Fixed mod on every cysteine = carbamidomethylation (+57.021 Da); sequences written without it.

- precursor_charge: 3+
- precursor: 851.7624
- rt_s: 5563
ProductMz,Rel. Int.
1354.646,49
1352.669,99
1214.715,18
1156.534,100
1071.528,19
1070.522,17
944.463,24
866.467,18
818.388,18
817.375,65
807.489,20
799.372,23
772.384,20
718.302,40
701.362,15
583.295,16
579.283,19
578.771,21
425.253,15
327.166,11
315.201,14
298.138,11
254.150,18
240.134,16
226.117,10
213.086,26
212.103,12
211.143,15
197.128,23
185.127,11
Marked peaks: 315.201 y3; 772.384 y7; 944.463 y9; 1156.534 y11; 578.771 y11++; 1352.669 y13; 718.302 b6; 817.375 b7; 799.372 b7-H2O; 1070.522 b10-H2O; 197.128 int(PV); 211.143 int(LP); 213.086 int(PD); 226.117 int(QP); 1071.528 b10-H2O isotope
Ranked matches:
- M[Oxidation]AELEQVLGTLPVPDATAEEQPAK (0.90)
Calculated monoisotopic mass: 2552.2680 Da | Precursor error: -1.0 ppm | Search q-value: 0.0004 | From protein: glutamate--tRNA ligase (PANT1444_LOCUS14954, A0A7S0EZM0) | Residues: 515-538 | Residues the ladder does not order: M1-Q6, L8-L11, P12-V13, P14-D15, A16-T17, A18-Q21, P22-K24

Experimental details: Organism(s): Phaeocystis antarctica. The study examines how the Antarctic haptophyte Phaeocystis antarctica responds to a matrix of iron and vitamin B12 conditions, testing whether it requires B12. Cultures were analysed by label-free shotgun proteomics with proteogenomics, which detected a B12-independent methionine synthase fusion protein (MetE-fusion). Tryptic digests of culture proteins; trap and C18 reverse-phase nano-LC (140 min gradient) on a Q Exactive Orbitrap, data-dependent top-10 MS2, label-free. The digesting enzyme was trypsin. Acquisition was done on Q Exactive.